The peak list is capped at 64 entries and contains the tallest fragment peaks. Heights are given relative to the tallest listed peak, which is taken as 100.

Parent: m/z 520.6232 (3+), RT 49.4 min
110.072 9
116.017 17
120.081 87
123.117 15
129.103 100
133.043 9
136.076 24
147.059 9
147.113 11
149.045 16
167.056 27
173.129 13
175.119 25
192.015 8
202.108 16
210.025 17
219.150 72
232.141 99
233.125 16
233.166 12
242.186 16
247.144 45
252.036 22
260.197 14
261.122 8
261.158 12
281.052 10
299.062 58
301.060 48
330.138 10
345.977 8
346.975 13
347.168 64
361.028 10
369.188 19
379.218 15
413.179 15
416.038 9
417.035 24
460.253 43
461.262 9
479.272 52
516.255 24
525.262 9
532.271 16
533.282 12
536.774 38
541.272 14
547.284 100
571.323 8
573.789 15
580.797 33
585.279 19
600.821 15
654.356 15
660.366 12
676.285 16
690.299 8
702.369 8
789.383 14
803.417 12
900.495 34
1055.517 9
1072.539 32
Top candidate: VFIKPGSGNISIN(+0.98)GR
Conf.: 0.98
PTMs: deamidation on N13
Formula: C69H114N20O21
Calculated monoisotopic mass: 1558.8467 Da
Cleavages seen: 9 of 14
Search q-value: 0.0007
Precursor neutral mass: 1558.848 Da
Stretches of unproven order: V1-F2, P5-N9
Peak labels: 547.284 -> y5, 232.141 -> y2, 120.081 -> imm(F), 219.150 -> a2, 347.168 -> y3, 247.144 -> b2, 460.253 -> y4, 536.774 -> y11^2, 900.495 -> b9, 1072.539 -> y11, 175.119 -> y1, 242.186 -> internal-IK, 600.821 -> y12^2, 413.179 -> internal-PGSGN, 233.166 -> internal-FI-28, 261.158 -> internal-FI, 660.366 -> y6, 330.138 -> y3-17, 1055.517 -> y11-17

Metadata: Proteins were proteolysed with trypsin. Precursors were fragmented using HCD; instrument: Q Exactive HF-X.